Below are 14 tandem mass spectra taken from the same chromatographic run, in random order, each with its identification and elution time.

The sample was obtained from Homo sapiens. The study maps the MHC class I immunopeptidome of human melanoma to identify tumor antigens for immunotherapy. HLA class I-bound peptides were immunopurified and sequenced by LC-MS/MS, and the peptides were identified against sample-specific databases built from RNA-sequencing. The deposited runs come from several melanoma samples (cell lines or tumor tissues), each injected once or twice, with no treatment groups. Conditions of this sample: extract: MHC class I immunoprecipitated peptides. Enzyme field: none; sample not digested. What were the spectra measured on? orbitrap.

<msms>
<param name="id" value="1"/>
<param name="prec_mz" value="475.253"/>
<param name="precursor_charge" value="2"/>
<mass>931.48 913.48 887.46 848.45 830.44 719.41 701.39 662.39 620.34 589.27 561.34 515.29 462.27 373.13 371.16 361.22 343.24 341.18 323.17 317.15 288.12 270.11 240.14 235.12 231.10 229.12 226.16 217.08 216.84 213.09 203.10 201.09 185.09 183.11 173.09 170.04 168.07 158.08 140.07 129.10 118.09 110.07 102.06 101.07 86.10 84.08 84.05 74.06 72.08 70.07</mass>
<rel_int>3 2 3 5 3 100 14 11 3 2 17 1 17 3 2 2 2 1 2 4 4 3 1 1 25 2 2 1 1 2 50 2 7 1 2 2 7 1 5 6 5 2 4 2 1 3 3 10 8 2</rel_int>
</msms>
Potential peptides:
1) TEGTVTRSV (99%)
Identified fragments:
118.09 y1 +V
361.22 y3 +RS
462.27 y4 +T
561.34 y5 +V
662.39 y6 +T
719.41 y7 +G
848.45 y8 +E
231.10 b2 +TE
288.12 b3 +G
701.39 y7-H2O
830.44 y8-H2O
213.09 b2-H2O
270.11 b3-H2O
371.16 b4-H2O
74.06 a1
203.10 a2
72.08 V immonium
84.05 E-H2O immonium
102.06 E immonium
Elution time: 27.2 minutes

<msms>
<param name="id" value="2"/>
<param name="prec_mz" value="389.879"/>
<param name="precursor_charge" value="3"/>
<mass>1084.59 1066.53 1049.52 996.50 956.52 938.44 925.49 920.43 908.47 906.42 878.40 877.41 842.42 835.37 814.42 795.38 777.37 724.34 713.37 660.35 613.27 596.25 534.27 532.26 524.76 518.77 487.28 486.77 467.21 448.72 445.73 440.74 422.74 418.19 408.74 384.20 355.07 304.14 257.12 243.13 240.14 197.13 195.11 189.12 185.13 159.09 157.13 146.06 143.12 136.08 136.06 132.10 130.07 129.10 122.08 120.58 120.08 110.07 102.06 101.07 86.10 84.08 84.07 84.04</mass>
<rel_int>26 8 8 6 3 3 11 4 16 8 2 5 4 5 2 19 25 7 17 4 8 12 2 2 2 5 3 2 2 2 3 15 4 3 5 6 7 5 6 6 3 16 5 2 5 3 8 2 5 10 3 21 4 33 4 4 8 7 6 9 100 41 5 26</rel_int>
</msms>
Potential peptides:
1) RM(ox)YEKALQI (99%)
Identified fragments:
132.10 y1 +I
304.14 b2 +RM(ox)
467.21 b3 +Y
596.25 b4 +E
724.34 b5 +K
795.38 b6 +A
908.47 b7 +L
518.77 b8²⁺ +Q
243.13 y2-NH3
660.35 b5-CH4SO
777.37 b6-H2O
445.73 b7-H2O²⁺
384.20 parent-NH3³⁺
84.04 E-H2O immonium
84.08 K-NH3 immonium
86.10 L/I immonium
101.07 Q immonium
102.06 E immonium
136.08 Y immonium
Elution time: 45.3 minutes

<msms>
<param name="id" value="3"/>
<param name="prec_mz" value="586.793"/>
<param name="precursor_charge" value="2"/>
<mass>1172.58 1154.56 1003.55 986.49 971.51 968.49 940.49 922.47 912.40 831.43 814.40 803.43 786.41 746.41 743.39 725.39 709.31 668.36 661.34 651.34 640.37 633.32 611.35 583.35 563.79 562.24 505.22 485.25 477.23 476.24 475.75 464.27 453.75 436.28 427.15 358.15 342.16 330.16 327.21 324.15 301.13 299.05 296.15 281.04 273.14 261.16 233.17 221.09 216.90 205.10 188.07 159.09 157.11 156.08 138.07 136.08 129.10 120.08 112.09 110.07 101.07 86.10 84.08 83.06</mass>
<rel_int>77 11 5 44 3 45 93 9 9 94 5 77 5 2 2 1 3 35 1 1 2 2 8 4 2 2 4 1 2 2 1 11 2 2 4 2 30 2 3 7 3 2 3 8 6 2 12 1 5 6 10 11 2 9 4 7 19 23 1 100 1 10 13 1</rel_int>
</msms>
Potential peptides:
1) RVAHFGYHW (99%)
Identified fragments:
205.10 y1 +W
342.16 y2 +H
505.22 y3 +Y
562.24 y4 +G
709.31 y5 +F
327.21 b3 +RVA
464.27 b4 +H
611.35 b5 +F
668.36 b6 +G
831.43 b7 +Y
968.49 b8 +H
324.15 y2-H2O
651.34 b6-NH3
814.40 b7-NH3
475.75 b8-H2O²⁺
476.24 b8-NH3²⁺
436.28 a4
583.35 a5
640.37 a6
803.43 a7
940.49 a8
1172.58 parent
221.09 GY internal
273.14 YH-CO internal
301.13 YH internal
358.15 GYH internal
110.07 H immonium
112.09 R-NH3 immonium
120.08 F immonium
136.08 Y immonium
159.09 W immonium
Elution time: 46.6 minutes

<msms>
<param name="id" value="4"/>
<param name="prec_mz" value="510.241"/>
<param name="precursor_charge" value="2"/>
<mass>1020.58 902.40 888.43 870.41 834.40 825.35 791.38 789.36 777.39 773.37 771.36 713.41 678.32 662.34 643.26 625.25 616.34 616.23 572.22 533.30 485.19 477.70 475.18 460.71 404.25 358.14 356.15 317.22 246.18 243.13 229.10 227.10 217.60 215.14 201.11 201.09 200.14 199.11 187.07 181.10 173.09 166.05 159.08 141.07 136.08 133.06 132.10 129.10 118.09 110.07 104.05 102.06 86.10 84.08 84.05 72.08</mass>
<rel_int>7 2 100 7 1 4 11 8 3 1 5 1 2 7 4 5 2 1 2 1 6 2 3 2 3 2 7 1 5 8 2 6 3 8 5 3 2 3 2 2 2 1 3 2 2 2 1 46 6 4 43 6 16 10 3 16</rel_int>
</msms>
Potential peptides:
1) MPEEESAKV (99%)
Identified fragments:
118.09 y1 +V
246.18 y2 +K
317.22 y3 +A
404.25 y4 +S
533.30 y5 +E
662.34 y6 +E
791.38 y7 +E
888.43 y8 +P
229.10 b2 +MP
358.14 b3 +E
616.23 b5 +EE
902.40 b8 +SAK
773.37 y7-H2O
870.41 y8-H2O
201.11 a2
141.07 SA-H2O internal
159.08 SA internal
199.11 PE-CO internal
200.14 AK internal
227.10 PE internal
356.15 PEE internal
485.19 PEEE internal
572.22 PEEES internal
643.26 PEEESA internal
72.08 V immonium
84.05 E-H2O immonium
84.08 K-NH3 immonium
102.06 E immonium
104.05 M immonium
Elution time: 35.0 minutes

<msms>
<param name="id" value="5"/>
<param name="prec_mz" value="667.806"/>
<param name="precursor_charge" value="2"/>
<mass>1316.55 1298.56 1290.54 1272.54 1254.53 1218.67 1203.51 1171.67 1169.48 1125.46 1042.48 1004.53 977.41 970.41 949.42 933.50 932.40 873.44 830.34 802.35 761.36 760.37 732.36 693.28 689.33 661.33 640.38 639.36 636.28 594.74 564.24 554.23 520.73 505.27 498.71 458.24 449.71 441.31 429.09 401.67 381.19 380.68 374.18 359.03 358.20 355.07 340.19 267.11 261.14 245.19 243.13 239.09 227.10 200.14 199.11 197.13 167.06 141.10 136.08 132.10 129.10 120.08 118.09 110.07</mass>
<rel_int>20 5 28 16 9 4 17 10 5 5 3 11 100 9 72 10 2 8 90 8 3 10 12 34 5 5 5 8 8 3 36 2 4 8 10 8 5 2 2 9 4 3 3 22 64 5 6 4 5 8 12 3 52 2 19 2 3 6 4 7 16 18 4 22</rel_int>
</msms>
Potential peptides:
1) REYDEHFPEI (99%)
Identified fragments:
132.10 y1 +I
261.14 y2 +E
358.20 y3 +P
564.24 b4
693.28 b5 +E
830.34 b6 +H
977.41 b7 +F
1203.51 b9 +PE
243.13 y2-H2O
340.19 y3-H2O
802.35 a6
949.42 a7
199.11 PE-CO internal
227.10 PE internal
267.11 EH internal
110.07 H immonium
120.08 F immonium
136.08 Y immonium
Elution time: 60.1 minutes

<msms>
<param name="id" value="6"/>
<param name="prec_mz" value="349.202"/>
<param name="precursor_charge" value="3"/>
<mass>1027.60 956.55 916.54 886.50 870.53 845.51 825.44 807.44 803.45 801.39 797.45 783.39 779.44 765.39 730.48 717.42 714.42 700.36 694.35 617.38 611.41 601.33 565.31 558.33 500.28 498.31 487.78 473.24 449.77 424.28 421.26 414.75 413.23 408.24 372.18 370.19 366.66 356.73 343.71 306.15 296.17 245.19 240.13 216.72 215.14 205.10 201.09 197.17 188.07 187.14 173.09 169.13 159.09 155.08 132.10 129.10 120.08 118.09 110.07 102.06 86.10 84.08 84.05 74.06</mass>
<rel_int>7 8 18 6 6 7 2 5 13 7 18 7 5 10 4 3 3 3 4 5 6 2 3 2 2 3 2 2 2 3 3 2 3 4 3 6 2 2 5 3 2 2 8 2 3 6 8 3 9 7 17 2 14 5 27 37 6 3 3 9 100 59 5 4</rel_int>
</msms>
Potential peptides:
1) AEKENKTII (99%)
Identified fragments:
132.10 y1 +I
245.19 y2 +I
717.42 y6
845.51 y7 +K
487.78 y8²⁺ +E
201.09 b2 +AE
700.36 b6
414.75 y7-NH3²⁺
956.55 y8-H2O
783.39 b7-H2O
173.09 a2
473.24 ENKT internal
500.28 KENK internal
74.06 T immonium
84.05 E-H2O immonium
84.08 K-NH3 immonium
86.10 L/I immonium
102.06 E immonium
Elution time: 29.4 minutes

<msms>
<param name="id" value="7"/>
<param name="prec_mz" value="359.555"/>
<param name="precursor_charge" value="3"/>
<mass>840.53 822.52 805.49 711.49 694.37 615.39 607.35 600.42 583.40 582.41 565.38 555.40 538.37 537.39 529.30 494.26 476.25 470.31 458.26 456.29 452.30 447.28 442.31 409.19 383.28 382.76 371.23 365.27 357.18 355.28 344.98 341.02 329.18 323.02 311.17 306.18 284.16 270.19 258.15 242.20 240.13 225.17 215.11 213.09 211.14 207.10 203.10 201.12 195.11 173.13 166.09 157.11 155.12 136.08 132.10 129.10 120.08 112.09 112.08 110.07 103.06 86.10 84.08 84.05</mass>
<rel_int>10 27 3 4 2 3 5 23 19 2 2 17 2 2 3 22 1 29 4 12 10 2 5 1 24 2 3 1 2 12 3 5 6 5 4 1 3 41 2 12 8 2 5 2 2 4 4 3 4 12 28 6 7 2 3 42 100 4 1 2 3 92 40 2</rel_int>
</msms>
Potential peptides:
1) RLLSIKEAF (99%)
Identified fragments:
166.09 y1 +F
494.26 y4 +KEA
607.35 y5 +I
694.37 y6 +S
270.19 b2 +RL
383.28 b3 +L
470.31 b4 +S
583.40 b5 +I
711.49 b6 +K
840.53 b7 +E
456.29 b8²⁺ +A
476.25 y4-H2O
365.27 b3-H2O
452.30 b4-H2O
565.38 b5-H2O
822.52 b7-H2O
447.28 b8-H2O²⁺
242.20 a2
355.28 a3
442.31 a4
555.40 a5
173.13 LS-CO internal
201.12 LS internal
240.13 KE-H2O internal
258.15 KE internal
311.17 KEA-H2O internal
329.18 KEA internal
371.23 IKE internal
84.05 E-H2O immonium
84.08 K-NH3 immonium
86.10 L/I immonium
112.09 R-NH3 immonium
120.08 F immonium
Elution time: 62.7 minutes

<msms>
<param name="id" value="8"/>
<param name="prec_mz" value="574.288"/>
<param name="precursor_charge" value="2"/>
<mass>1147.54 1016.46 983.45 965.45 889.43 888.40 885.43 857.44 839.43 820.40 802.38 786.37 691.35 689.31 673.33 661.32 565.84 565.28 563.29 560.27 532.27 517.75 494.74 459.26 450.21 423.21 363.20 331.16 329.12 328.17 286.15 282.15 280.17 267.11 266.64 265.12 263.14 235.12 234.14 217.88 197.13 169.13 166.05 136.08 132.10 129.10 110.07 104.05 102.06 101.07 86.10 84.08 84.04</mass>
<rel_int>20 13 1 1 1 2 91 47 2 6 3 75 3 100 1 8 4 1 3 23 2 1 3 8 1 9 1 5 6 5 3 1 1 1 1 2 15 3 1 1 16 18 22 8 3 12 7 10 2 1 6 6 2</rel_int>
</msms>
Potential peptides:
1) REHHEPVMI (99%)
Identified fragments:
132.10 y1 +I
263.14 y2 +M
459.26 y4 +PV
286.15 b2 +RE
423.21 b3 +H
560.27 b4 +H
689.31 b5 +E
786.37 b6 +P
885.43 b7 +V
532.27 a4
661.32 a5
857.44 a7
565.28 parent-H2O²⁺
169.13 PV-CO internal
197.13 PV internal
267.11 EH internal
328.17 PVM internal
84.04 E-H2O immonium
86.10 L/I immonium
102.06 E immonium
104.05 M immonium
110.07 H immonium
Elution time: 35.6 minutes

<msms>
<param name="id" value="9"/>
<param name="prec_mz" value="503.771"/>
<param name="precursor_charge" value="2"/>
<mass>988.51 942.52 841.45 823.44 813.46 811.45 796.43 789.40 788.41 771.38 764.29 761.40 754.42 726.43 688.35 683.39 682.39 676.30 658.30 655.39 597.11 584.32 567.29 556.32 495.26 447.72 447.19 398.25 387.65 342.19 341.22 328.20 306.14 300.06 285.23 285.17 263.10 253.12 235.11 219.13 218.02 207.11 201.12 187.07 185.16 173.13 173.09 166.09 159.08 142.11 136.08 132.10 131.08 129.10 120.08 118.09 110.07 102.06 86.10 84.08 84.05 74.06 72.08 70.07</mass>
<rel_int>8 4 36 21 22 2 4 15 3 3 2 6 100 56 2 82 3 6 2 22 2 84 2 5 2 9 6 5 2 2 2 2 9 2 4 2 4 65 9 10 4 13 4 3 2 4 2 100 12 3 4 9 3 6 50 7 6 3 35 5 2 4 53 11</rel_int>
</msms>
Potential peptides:
1) RQLGEVASF (99%)
Identified fragments:
166.09 y1 +F
253.12 y2 +S
285.17 b2 +RQ
398.25 b3 +L
584.32 b5 +GE
683.39 b6 +V
342.19 b6²⁺
754.42 b7 +A
841.45 b8 +S
235.11 y2-H2O
306.14 y3-H2O
219.13 b4-H2O²⁺
567.29 b5-NH3
823.44 b8-H2O
556.32 a5
655.39 a6
726.43 a7
813.46 a8
495.26 parent-NH3²⁺
131.08 AS-CO internal
159.08 AS internal
187.07 GE internal
72.08 V immonium
84.05 E-H2O immonium
86.10 L/I immonium
102.06 E immonium
120.08 F immonium
Elution time: 55.9 minutes

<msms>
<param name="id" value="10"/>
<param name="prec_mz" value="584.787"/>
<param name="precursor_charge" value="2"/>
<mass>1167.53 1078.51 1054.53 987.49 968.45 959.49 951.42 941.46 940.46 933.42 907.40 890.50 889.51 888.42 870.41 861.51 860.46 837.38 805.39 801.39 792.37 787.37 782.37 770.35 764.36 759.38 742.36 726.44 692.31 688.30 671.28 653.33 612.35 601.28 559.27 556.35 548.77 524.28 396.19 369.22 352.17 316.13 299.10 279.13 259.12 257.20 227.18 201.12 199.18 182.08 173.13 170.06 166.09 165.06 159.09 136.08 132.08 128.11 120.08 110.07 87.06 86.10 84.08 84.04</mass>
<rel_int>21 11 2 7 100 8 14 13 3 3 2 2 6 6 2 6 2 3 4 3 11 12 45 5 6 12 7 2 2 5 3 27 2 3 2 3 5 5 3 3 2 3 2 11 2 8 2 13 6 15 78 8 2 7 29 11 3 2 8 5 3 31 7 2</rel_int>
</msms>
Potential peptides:
1) SIWEERSVY (99%)
Identified fragments:
182.08 y1 +Y
524.28 y4 +RSV
653.33 y5 +E
782.37 y6 +E
968.45 y7 +W
201.12 b2 +SI
801.39 b6
888.42 b7 +S
987.49 b8 +V
764.36 y6-H2O
951.42 y7-NH3
870.41 b7-H2O
173.13 a2
959.49 a8
316.13 WE internal
84.04 E-H2O immonium
86.10 L/I immonium
136.08 Y immonium
159.09 W immonium
Elution time: 62.1 minutes

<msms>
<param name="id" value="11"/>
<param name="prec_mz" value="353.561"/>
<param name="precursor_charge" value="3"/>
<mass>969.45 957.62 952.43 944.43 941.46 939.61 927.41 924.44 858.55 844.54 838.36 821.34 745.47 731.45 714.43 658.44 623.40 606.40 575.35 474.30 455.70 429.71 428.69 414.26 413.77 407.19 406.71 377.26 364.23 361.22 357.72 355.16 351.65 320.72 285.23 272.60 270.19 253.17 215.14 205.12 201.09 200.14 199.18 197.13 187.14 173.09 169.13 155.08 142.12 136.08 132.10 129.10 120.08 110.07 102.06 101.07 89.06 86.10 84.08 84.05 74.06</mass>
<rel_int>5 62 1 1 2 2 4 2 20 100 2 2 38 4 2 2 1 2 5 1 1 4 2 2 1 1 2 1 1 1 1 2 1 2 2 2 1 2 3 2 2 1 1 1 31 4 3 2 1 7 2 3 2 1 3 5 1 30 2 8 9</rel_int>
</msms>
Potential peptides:
1) TLLRTIRSV (99%)
Identified fragments:
205.12 y2 +SV
361.22 y3 +R
474.30 y4 +I
575.35 y5 +T
731.45 y6 +R
844.54 y7 +L
957.62 y8 +L
215.14 b2 +TL
714.43 y6-NH3
357.72 y6-NH3²⁺
413.77 y7-H2O²⁺
414.26 y7-NH3²⁺
939.61 y8-H2O
197.13 b2-H2O
187.14 a2
270.19 LR internal
86.10 L/I immonium
Elution time: 51.4 minutes

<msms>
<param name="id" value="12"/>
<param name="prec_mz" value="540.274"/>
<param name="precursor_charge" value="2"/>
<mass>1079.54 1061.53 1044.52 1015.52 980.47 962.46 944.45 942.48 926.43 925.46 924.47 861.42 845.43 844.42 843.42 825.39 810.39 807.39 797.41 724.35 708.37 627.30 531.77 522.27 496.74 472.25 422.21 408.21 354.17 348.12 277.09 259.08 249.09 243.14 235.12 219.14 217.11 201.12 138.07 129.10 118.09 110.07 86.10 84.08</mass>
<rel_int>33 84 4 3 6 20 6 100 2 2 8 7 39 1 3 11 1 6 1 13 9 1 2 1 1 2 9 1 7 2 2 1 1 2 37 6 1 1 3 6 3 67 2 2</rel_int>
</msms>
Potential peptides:
1) HPHRGFETV (99%)
Identified fragments:
118.09 y1 +V
219.14 y2 +T
708.37 y6
845.43 y7 +H
942.48 y8 +P
235.12 b2 +HP
861.42 b7
962.46 b8 +T
201.12 y2-H2O
924.47 y8-H2O
925.46 y8-NH3
217.11 b2-H2O
354.17 b3-H2O
422.21 b7-H2O²⁺
944.45 b8-H2O
1079.54 parent
724.35 PHRGFE internal
110.07 H immonium
Elution time: 24.3 minutes

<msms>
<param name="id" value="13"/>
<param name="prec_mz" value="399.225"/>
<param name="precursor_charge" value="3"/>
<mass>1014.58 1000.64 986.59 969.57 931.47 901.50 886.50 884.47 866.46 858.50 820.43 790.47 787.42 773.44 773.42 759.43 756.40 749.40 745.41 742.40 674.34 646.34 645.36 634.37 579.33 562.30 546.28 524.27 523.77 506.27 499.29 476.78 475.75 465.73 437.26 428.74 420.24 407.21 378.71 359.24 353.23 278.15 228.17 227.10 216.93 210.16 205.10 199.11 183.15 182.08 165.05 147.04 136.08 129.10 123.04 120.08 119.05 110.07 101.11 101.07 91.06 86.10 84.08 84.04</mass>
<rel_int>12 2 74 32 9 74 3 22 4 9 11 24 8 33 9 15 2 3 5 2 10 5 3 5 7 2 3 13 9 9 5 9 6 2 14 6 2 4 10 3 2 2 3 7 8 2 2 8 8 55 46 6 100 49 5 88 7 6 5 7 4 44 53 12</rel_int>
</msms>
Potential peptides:
1) KVNQFRQLY (99%)
Identified fragments:
182.08 y1 +Y
579.33 y4 +RQL
228.17 b2 +KV
773.44 b6
901.50 b7 +Q
1014.58 b8 +L
562.30 y4-NH3
210.16 b2-H2O
378.71 b6-NH3²⁺
884.47 b7-NH3
499.29 b8-NH3²⁺
101.11 a1
986.59 a8
546.28 NQFR internal
84.04 Q-NH3 immonium
84.08 K-NH3 immonium
86.10 L/I immonium
101.07 Q immonium
120.08 F immonium
136.08 Y immonium
Probable co-eluting peptide: FPEADKVRTM/3 at m/z 398.54, with y3 407.21, y4 506.27, y5 634.37, y6 749.40, y7 820.43
Elution time: 45.8 minutes

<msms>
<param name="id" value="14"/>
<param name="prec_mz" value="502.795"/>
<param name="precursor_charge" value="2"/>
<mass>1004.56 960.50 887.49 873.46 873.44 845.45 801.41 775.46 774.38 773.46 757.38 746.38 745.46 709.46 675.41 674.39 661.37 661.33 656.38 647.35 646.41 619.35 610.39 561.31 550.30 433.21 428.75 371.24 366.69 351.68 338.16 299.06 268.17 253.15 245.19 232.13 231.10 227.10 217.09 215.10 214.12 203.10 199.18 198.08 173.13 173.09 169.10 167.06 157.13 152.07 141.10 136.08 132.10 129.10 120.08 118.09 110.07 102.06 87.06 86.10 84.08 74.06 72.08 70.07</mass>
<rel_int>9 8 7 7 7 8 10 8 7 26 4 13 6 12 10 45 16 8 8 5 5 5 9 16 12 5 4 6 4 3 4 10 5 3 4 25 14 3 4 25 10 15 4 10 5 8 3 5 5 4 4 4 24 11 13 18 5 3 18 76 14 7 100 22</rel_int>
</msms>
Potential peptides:
1) KLM(ox)TALVNV (99%)
Identified fragments:
118.09 y1 +V
232.13 y2 +N
561.31 b5
674.39 b6 +L
773.46 b7 +V
887.49 b8 +N
214.12 y2-H2O
215.10 y2-NH3
746.38 y7-NH3
610.39 b6-CH4SO
656.38 b6-H2O
709.46 b7-CH4SO
745.46 a7
173.09 TA internal
433.21 LM(ox)TA internal
72.08 V immonium
74.06 T immonium
84.08 K-NH3 immonium
86.10 L/I immonium
87.06 N immonium
Elution time: 61.1 minutes